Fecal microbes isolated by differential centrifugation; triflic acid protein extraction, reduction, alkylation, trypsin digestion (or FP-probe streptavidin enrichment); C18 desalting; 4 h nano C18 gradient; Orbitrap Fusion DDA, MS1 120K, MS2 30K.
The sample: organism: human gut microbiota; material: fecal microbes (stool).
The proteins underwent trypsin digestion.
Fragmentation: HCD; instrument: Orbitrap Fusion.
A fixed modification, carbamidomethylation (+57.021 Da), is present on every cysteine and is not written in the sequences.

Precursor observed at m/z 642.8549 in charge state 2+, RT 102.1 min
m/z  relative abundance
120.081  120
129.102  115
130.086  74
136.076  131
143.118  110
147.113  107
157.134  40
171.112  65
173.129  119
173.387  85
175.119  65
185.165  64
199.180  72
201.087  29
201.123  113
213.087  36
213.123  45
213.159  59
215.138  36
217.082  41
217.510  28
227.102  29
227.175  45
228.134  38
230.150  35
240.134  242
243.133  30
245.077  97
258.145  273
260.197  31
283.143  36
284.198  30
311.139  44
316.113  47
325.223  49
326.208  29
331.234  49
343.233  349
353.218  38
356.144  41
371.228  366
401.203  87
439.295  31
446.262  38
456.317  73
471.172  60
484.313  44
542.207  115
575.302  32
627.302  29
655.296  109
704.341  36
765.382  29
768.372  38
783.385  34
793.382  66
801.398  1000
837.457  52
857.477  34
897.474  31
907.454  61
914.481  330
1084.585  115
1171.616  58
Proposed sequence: LSGIIPEEDAIK [confident]
Mods: none; Elemental formula: C57H97N13O20; Intensity explained: 78%; Cleavages seen: 11 of 11; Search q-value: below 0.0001; Precursor neutral mass: 1283.695 Da; Order not fixed by the main ion series: none
Peak labels: {"y7": 801.40, "b4": 371.23, "a4": 343.23, "y8": 914.48, "b3": 258.15, "b3-18": 240.13, "a2": 173.13, "y10": 1084.59, "y1-18": 129.10, "internal-PEEDA": 542.21, "b2": 201.12, "internal-GI-28": 143.12, "internal-PEEDAI": 655.30, "y1": 147.11, "internal-ED": 245.08, "y7^2": 401.20, "y1-17": 130.09, "a5": 456.32, "internal-II-28": 199.18, "internal-GI": 171.11, "internal-PEED": 471.17, "y11": 1171.62, "y3": 331.23, "internal-EDA": 316.11, "internal-II": 227.18, "b5": 484.31, "internal-PEE": 356.14, "internal-ED-28": 217.08, "b4-18": 353.22, "y4": 446.26, "y6": 704.34, "a3": 230.15, "y7-18": 783.39, "y5": 575.30, "y2": 260.20, "internal-GII": 284.20, "internal-PE": 227.10}